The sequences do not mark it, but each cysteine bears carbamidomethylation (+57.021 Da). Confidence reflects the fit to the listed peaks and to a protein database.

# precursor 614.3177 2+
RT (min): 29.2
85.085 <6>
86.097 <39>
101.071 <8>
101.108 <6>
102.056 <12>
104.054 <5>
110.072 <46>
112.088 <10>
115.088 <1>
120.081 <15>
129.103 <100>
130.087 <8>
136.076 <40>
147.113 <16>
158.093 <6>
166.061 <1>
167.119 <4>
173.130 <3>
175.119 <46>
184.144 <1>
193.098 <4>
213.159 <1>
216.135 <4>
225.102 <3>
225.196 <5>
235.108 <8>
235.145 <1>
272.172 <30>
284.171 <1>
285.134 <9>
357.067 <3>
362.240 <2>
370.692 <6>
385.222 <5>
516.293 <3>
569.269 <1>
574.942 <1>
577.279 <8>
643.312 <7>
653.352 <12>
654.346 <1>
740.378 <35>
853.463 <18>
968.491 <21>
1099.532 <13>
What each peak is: 175.12 (y(1) +R); 516.29 (y(4) +NNL); 653.35 (y(5) +H); 740.38 (y(6) +S); 370.69 (y(6)++); 853.46 (y(7) +L); 968.49 (y(8) +D); 1099.53 (y(9) +M); 158.09 (y(1)-NH3); 385.22 (y(3)-NH3); 101.11 (a(1)); 86.10 (imm L/I); 104.05 (imm M); 110.07 (imm H); 112.09 (imm R-NH3)
Proposed sequence: KMDLSHNNLR
How sure: confident, 99%
Runners-up: none found
Elemental formula: C50H86N18O16S | Theoretical neutral mass: 1226.6190 Da | Share of listed intensity explained: 47% | Bond coverage: 7 of 9 | Order taken from the database: N7-L9

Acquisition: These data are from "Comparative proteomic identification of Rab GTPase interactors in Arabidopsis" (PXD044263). Sample origin: Arabidopsis thaliana. Conditions of this sample: strain: Col-0; material: roots; treatment: naphthyl acetic acid; dose: 5 µM; time: 3 days after treatment (17 days growth); medium: 0.3x Murashige and Skoog, 1% sucrose, liquid; extract: anti-GFP co-immunoprecipitation of crosslinked microsomes. Protein cleavage by trypsin. Tandem mass spectra were obtained on Q Exactive.